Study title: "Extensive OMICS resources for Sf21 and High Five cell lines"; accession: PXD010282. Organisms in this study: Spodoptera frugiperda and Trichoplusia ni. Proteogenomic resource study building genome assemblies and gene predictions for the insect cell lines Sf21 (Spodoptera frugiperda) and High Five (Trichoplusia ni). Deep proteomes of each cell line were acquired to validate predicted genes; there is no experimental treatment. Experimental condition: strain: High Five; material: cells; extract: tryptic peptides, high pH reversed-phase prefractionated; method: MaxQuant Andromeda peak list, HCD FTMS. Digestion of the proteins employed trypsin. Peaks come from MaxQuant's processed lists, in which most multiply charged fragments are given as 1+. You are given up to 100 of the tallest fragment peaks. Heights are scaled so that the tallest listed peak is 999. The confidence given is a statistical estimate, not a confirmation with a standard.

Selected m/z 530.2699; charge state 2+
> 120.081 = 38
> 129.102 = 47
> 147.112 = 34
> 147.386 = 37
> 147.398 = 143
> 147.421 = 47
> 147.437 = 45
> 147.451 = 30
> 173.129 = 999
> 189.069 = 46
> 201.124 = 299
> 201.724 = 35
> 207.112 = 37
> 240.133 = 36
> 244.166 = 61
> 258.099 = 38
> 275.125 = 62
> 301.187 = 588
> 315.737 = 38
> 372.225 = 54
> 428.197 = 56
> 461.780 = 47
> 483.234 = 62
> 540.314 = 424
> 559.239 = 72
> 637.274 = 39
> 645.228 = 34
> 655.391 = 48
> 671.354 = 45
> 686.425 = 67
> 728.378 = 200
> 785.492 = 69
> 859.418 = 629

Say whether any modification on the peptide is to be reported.
No modification to report.

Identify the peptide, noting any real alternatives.
TVMGMPAAPGK 0.99

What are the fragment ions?
173.129 a2, 859.418 y9, 301.187 y3, 540.314 y6, 201.124 b2, 728.378 y8, 372.225 y4, 129.102 y1-H2O, 189.069 int. MG, 671.354 y7, 240.133 int. PAA, 147.112 y1

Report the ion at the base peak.
Peak at m/z 173.129, assigned a2: the first 2 residues (TV), charge 1+, minus CO.